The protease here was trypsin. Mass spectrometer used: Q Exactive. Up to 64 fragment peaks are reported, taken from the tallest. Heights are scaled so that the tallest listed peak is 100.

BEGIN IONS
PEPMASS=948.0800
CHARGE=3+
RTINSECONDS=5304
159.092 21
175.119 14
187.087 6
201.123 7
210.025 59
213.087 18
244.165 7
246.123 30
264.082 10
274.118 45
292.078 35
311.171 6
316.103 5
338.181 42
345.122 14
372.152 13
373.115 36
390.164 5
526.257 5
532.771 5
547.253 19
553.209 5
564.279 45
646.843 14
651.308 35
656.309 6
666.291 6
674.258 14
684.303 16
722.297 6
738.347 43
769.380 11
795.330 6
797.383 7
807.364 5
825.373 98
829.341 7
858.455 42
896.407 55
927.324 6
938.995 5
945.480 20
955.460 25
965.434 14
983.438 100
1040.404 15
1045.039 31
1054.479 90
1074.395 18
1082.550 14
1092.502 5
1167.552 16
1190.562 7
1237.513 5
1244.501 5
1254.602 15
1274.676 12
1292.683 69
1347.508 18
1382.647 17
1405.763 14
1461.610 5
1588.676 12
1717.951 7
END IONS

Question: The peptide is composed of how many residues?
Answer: Residues: 26.

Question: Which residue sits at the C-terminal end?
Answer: Arginine (R).

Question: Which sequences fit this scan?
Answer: SWFGAEEHC(+57.02)NELGASLASASSSPEYR - 99%

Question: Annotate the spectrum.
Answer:
159.092 Imm-W
175.119 y1
201.123 int(SL)
246.123 a2
274.118 b2
338.181 y2
372.152 int(PEY-H2O)
390.164 int(PEY)
547.253 y4-NH3
564.279 y4
651.308 y5
674.258 b11++
722.297 b12-NH3++
738.347 y6
807.364 y7-H2O
825.373 y7
829.341 b15-H2O++
896.407 y8
965.434 y9-H2O
983.438 y9
1054.479 y10
1167.552 y11
1244.501 b24-NH3++
1254.602 y12
1347.508 b11
1382.647 y14
1588.676 b14